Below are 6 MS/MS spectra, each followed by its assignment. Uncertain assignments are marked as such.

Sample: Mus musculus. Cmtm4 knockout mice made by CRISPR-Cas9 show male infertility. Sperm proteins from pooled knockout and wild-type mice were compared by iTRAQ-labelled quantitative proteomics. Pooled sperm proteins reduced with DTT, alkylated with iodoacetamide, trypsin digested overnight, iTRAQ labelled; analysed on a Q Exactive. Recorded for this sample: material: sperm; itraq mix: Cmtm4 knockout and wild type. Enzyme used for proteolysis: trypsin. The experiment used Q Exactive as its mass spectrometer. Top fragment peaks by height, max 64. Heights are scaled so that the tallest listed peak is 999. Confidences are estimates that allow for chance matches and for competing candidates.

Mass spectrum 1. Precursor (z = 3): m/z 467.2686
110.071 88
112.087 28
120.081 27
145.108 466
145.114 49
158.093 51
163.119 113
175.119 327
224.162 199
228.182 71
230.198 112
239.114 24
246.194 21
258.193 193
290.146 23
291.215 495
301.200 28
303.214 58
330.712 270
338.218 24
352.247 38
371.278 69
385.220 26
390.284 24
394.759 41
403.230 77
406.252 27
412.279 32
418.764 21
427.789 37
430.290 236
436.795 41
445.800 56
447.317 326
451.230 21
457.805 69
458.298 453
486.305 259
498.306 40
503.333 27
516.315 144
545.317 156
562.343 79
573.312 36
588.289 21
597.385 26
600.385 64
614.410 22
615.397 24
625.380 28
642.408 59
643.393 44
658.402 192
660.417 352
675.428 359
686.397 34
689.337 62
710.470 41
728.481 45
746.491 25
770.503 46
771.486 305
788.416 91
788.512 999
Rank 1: no reliable match
Observed mass: 1398.784 Da

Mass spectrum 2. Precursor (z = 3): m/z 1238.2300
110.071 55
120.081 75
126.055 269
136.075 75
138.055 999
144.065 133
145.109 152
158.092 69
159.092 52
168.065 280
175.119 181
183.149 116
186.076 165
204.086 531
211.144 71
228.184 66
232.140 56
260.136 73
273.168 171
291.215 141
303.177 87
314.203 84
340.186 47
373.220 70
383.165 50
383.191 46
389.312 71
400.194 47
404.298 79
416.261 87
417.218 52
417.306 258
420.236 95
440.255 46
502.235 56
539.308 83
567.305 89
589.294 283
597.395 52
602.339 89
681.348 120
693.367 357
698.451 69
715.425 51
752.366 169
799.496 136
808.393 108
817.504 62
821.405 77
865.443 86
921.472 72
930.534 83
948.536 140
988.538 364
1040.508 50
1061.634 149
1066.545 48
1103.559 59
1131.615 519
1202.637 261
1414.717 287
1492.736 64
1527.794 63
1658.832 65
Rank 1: no peptide assigned
Observed mass: 3711.668 Da

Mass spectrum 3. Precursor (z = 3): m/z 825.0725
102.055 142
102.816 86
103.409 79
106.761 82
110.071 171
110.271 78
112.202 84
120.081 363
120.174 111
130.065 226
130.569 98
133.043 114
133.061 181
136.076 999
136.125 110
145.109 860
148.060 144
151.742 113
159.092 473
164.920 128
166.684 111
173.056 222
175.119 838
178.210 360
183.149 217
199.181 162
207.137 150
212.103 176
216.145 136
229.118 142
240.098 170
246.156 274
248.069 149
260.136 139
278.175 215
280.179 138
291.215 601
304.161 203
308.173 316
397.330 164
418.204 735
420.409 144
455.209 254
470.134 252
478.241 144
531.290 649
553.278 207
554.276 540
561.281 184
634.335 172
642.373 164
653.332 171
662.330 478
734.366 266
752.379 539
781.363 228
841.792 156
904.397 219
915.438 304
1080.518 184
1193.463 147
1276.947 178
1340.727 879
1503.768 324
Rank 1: none found
Observed mass: 2472.196 Da

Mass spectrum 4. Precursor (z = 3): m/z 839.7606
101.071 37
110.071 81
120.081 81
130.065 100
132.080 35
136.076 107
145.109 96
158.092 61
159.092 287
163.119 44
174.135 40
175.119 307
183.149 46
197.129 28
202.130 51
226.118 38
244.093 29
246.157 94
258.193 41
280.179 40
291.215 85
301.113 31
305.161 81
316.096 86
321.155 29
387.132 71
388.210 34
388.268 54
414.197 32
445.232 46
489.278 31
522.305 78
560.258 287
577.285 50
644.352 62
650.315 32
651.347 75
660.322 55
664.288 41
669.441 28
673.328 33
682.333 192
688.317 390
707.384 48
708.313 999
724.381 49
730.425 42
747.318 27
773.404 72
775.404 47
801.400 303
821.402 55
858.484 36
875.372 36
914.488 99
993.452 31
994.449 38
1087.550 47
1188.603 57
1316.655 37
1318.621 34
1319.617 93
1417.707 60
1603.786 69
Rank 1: unassigned
Observed mass: 2516.260 Da

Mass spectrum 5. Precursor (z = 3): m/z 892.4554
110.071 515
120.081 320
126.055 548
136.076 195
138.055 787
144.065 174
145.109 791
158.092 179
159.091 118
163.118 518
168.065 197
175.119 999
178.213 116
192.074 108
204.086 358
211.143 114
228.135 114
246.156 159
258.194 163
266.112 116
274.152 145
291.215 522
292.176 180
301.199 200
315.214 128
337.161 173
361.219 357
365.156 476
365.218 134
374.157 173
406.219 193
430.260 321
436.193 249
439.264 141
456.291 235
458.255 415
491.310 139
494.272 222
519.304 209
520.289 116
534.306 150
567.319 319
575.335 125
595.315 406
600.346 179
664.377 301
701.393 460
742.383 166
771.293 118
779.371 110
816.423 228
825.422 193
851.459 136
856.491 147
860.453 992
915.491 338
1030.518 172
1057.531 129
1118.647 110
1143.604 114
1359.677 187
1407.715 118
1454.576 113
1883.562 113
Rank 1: no confident match
Observed mass: 2674.344 Da

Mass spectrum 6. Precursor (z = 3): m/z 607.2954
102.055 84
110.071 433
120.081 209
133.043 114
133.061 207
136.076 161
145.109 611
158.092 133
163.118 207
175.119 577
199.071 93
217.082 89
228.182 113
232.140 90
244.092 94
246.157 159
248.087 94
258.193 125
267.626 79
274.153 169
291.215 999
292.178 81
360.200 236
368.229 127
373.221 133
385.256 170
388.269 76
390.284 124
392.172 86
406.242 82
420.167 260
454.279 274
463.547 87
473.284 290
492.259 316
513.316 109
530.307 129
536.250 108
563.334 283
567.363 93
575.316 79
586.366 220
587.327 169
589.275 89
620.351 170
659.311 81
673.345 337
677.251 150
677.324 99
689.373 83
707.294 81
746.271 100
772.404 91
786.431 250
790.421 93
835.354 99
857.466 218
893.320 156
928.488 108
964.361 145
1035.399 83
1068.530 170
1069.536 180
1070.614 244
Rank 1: not identified
Observed mass: 1818.864 Da